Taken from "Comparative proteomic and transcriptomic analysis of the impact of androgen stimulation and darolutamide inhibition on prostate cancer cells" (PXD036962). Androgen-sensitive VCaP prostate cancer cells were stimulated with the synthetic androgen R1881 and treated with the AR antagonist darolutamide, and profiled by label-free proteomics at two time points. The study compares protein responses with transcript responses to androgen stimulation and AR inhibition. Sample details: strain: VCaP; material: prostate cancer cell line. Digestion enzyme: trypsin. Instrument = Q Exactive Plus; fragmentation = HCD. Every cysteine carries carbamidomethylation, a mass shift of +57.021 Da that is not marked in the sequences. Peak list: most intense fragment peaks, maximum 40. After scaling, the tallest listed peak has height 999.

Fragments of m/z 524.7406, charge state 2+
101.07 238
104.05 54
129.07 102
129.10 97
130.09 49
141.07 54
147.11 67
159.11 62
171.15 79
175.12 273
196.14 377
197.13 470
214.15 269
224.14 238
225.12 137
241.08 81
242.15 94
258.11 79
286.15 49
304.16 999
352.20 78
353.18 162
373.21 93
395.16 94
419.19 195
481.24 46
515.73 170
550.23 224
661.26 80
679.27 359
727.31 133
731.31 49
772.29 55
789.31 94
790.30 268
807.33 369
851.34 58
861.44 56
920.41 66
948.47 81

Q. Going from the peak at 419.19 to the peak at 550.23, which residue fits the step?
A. Delta = 131.04; match: methionine (M) (residue mass 131.04).

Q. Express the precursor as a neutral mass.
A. Neutral mass: 1047.467 Da; formula: (m/z − 1.00728) × 2.

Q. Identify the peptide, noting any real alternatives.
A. QLQEMDER, 0.99

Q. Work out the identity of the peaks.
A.
304.16 → y2
807.33 → y6
679.27 → y5
175.12 → y1
214.15 → a2
790.30 → y6-NH3
224.14 → b2-H2O
101.07 → a1
550.23 → y4
419.19 → y3
515.73 → prec-H2O^2+
353.18 → b3-NH3
225.12 → b2-NH3
727.31 → b6-H2O
242.15 → b2
395.16 → y6-H2O^2+
789.31 → y6-H2O
661.26 → y5-H2O
258.11 → int(QE)
352.20 → b3-H2O
920.41 → y7
104.05 → Imm-M
286.15 → y2-H2O
481.24 → b4-H2O

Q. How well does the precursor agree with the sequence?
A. Error +1.1 ppm vs. calculated m/z 524.7400.

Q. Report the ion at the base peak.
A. Ion y2 is the peak at m/z 304.16: the last 2 residues (ER), charge 1+.

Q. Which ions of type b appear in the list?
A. b2.